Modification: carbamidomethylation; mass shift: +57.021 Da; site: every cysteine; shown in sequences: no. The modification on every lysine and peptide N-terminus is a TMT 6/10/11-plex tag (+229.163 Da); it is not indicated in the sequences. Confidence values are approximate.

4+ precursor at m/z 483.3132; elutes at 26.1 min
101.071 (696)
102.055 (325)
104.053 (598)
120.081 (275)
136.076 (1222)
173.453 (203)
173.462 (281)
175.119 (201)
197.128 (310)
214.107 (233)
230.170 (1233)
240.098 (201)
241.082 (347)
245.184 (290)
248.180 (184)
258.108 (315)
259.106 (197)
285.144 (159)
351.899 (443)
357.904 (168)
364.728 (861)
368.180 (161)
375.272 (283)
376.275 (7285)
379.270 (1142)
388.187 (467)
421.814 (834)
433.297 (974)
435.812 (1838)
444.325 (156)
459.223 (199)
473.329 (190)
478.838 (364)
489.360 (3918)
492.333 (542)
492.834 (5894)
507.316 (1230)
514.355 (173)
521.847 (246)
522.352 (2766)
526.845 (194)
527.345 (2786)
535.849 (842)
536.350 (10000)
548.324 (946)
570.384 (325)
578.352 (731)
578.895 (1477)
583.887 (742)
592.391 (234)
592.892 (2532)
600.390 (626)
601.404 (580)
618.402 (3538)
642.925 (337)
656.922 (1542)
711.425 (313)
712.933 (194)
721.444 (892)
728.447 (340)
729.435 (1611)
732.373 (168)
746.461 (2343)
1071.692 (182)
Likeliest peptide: KLGINSLQELK, almost certain, 99%
Modifications: only the fixed ones; Bond coverage: 8 of 10; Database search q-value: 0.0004; From protein: Tumor protein D52 (TPD52, P55327); Residues: 110-120; Species: Homo sapiens; Order taken from the database: K1-G3
Peaks accounted for:
536.350  b6^2+
376.275  y1
492.834  b5^2+
489.360  y2
618.402  y3
527.345  b6-H2O^2+
592.892  b7^2+
746.461  y4
435.812  b4^2+
729.435  y4-NH3
656.922  b8^2+
230.170  cleaved tag
379.270  b3^2+
721.444  b9^2+
364.728  y4-H2O^2+
583.887  b7-H2O^2+
578.352  y8-H2O^2+
101.071  immonium Q
600.390  y3-H2O
728.447  y4-H2O
102.055  immonium E
258.108  internal QE
245.184  y2^2+
240.098  internal QE-H2O
712.933  b9-NH3^2+
1071.692  b6

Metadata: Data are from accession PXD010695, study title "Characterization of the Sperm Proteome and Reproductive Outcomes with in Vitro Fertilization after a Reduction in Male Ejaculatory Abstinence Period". This sample is of Homo sapiens origin. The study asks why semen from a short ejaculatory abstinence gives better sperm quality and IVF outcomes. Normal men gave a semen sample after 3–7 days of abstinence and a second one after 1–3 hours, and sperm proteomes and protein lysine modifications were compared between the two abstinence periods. Sample conditions: material: sperm from semen; clinical group: normal. Peptides were generated by digestion with trypsin. Data were collected with HCD fragmentation on Orbitrap Fusion.